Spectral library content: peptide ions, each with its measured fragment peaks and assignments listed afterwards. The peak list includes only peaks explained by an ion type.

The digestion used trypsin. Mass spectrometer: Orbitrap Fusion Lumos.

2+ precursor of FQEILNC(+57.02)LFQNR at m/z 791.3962
120.081 = 703 imm F
175.118 = 120 y1
215.138 = 53 internal EI-CO
228.135 = 37 internal LN
243.133 = 59 internal EI
248.139 = 31 a2
258.108 = 133 internal QE
259.107 = 234 b2-NH3
272.134 = 45 y2-NH3
276.133 = 703 b2
289.161 = 98 y2
371.193 = 45 internal QEI
400.189 = 28 y3-NH3
405.176 = 546 b3
417.219 = 177 y3
490.268 = 42 a4
501.234 = 34 b4-NH3
518.260 = 105 b4
547.265 = 35 y4-NH3
564.287 = 287 y4
677.374 = 190 y5
837.401 = 293 y6
934.415 = 121 y7-NH3
951.445 = 871 y7
1047.493 = 117 y8-NH3
1064.529 = 999 y8
1177.615 = 438 y9
1289.629 = 70 y10-NH3
1306.652 = 759 y10
1417.683 = 38 y11-NH3
Probability: 0.99

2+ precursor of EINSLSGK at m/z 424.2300
102.055 = 71 a1
129.102 = 324 y1-H2O
130.086 = 122 y1-NH3
147.113 = 242 y1
173.129 = 40 internal SL-CO
174.087 = 70 internal NS-CO
183.112 = 25 internal SL-H2O
184.071 = 72 internal NS-H2O
186.123 = 63 y2-H2O
187.109 = 26 y2-NH3
201.123 = 56 internal SL
202.081 = 102 internal NS
204.134 = 377 y2
215.139 = 756 a2
225.123 = 131 b2-H2O
243.133 = 40 b2
273.156 = 60 y3-H2O
291.166 = 999 y3
294.656 = 43 y6-NH3²⁺
297.156 = 56 internal INS-H2O
315.166 = 95 internal INS
339.166 = 103 b3-H2O
357.176 = 29 b3
386.240 = 29 y4-H2O
402.197 = 60 internal NSLS
404.250 = 288 y4
426.198 = 46 b4-H2O
473.272 = 44 y5-H2O
491.282 = 430 y5
587.318 = 70 y6-H2O
588.299 = 294 y6-NH3
605.325 = 668 y6
Probability: 0.99

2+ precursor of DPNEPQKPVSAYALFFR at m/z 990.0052
120.080 = 10 imm F
136.075 = 11 imm Y
175.118 = 43 y1
185.092 = 21 a2
195.075 = 10 b2-H2O
198.122 = 27 internal PQ-CO
212.102 = 65 internal PN
213.087 = 42 b2
226.118 = 202 internal PQ
244.092 = 21 internal NE
257.161 = 16 internal QK
305.161 = 12 y2-NH3
309.119 = 20 b3-H2O
322.187 = 11 y2
327.129 = 46 b3
341.145 = 63 internal PNE
354.212 = 150 internal PQK
428.176 = 40 a4
439.147 = 19 b4-NH3
456.172 = 81 b4
469.256 = 15 y3
553.227 = 11 b5
589.300 = 12 internal PVSAYA
653.375 = 15 y5
694.349 = 17 internal PNEPQK
762.426 = 60 y13²⁺
816.448 = 29 y6
817.937 = 30 y14-H2O²⁺
887.474 = 23 y7
923.976 = 14 y16-NH3²⁺
974.498 = 94 y8
981.494 = 23 precursor-NH3²⁺
1073.570 = 24 y9
1152.617 = 18 y10-H2O
1170.627 = 999 y10
1298.724 = 131 y11
1426.777 = 50 y12
1506.810 = 19 y13-NH3
1523.834 = 339 y13
1863.969 = 156 y16
Probability: 0.99